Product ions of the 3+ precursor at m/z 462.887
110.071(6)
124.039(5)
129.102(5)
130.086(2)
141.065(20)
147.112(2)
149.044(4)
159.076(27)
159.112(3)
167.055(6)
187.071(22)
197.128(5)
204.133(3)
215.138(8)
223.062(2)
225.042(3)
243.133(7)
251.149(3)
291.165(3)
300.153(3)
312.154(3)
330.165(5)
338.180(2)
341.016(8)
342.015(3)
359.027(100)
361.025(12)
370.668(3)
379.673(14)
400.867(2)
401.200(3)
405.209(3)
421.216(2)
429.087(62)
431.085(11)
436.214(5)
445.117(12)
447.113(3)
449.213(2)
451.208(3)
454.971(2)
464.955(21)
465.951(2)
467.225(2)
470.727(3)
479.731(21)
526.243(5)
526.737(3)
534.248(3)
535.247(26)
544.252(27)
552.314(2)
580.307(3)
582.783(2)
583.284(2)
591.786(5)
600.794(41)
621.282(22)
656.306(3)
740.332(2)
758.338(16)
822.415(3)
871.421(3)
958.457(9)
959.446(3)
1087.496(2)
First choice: GEIESLHSENSGK (99%)
PTMs: none | Formula: C56H91N17O24 | Calculated monoisotopic mass: 1385.6423 Da | Cleavages seen: 11 of 12 | Stretches of unproven order: G1-E2
What each peak is: 147.112 (y1), 204.133 (y2), 291.165 (y3), 405.209 (y4), 534.248 (y5), 621.282 (y6), 758.338 (y7), 379.673 (y7²⁺), 871.421 (y8), 436.214 (y8²⁺), 958.457 (y9), 479.731 (y9²⁺), 1087.496 (y10), 544.252 (y10²⁺), 600.794 (y11²⁺), 400.867 (y11³⁺), 187.071 (b2), 300.153 (b3), 129.102 (y1-H2O), 130.086 (y1-NH3), 740.332 (y7-H2O), 370.668 (y7-H2O²⁺), 470.727 (y9-H2O²⁺), 535.247 (y10-H2O²⁺), 591.786 (y11-H2O²⁺), 656.306 (y12-H2O²⁺), 159.076 (a2), 215.138 (int(EI-CO)), 243.133 (int(EI)), 251.149 (int(LH)), 312.154 (int(IES-H2O)), 330.165 (int(IES)), 338.180 (int(SLH)), 467.225 (int(ESLH)), 110.071 (Imm-H), 401.200 (y11³⁺ 13C)

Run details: The specimen is from Homo sapiens. The fragmentation method was HCD.